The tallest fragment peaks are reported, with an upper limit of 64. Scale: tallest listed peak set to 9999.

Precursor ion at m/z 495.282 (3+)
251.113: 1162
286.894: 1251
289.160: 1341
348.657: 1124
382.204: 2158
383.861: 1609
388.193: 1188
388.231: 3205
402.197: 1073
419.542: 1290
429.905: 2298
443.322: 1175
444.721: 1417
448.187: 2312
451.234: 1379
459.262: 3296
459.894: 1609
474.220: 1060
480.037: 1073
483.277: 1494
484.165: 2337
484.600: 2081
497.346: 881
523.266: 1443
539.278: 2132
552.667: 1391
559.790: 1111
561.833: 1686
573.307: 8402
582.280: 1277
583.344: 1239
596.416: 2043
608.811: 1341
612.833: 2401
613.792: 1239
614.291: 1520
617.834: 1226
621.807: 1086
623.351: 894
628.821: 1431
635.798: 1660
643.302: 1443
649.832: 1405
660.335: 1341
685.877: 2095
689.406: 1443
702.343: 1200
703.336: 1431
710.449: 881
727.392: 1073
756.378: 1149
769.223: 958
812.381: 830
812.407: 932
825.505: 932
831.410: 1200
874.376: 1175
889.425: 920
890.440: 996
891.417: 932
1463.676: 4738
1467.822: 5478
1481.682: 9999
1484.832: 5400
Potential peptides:
  IKVVGVGGGGSNAVNR (99%)
Modifications: none; Molecular formula: C62H110N22O20; Monoisotopic mass: 1482.8267 Da; Explained intensity: 25%; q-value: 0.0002; Observed mass: 1482.824 Da
Ions assigned: 289.16 -> y2 | 388.23 -> y3 | 444.72 -> y10++ | 459.26 -> y4 | 497.35 -> b5 | 573.31 -> y5 | 596.42 -> b6 | 612.83 -> y14-H2O++ | 660.34 -> y6 | 685.88 -> y15++ | 710.45 -> b8 | 756.38 -> y8-H2O | 831.41 -> y9

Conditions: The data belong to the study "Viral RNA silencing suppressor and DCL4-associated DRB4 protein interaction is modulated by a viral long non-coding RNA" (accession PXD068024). The biological material was derived from Nicotiana benthamiana. The sample: material: leaf; treatment: TurboID-EYFP-p14 (bait); extract: streptavidin enrichment of biotinylated proteins; dose: 200 µM biotin; time: 40 h post-infiltration plus 6 h biotin; method: timsTOF Pro 2, DDA. The peptides come from proteins digested with trypsin.